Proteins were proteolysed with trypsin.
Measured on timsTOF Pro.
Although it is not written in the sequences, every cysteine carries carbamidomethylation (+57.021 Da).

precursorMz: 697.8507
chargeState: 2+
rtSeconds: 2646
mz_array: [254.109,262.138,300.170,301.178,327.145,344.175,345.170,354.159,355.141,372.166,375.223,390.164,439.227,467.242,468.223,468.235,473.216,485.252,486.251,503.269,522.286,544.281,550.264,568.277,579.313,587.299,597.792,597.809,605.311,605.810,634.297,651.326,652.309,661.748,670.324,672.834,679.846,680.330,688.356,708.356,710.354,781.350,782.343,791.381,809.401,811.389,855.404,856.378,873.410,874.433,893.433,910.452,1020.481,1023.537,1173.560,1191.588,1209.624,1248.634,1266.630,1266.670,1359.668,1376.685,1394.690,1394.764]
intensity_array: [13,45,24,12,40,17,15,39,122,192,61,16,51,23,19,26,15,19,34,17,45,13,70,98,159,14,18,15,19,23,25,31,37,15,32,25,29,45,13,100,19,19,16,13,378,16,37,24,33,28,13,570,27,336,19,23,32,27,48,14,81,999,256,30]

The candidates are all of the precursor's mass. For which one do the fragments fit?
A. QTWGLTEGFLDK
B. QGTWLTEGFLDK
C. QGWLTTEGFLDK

C
Matching the b and y ions to the spectrum gives 10 for A, 12 for B and 15 for C.

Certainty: firm
Peak assignments: 262.138 is y2, 300.170 is internal WL, 344.175 is a3, 354.159 is b3-18, 355.141 is b3-17, 372.166 is b3, 375.223 is y3, 467.242 is b4-18, 468.223 is b4-17, 485.252 is b4, 503.269 is y9-18^2+, 522.286 is y4, 579.313 is y5, 605.311 is y10^2+, 605.810 is y10^2+ iso1, 670.324 is b6-17, 708.356 is y6, 809.401 is y7, 855.404 is b8-18, 856.378 is b8-17, 873.410 is b8, 893.433 is y8-17, 910.452 is y8, 1020.481 is b9, 1023.537 is y9, 1209.624 is y10, 1248.634 is y11-18, 1266.630 is y11, 1394.690 is p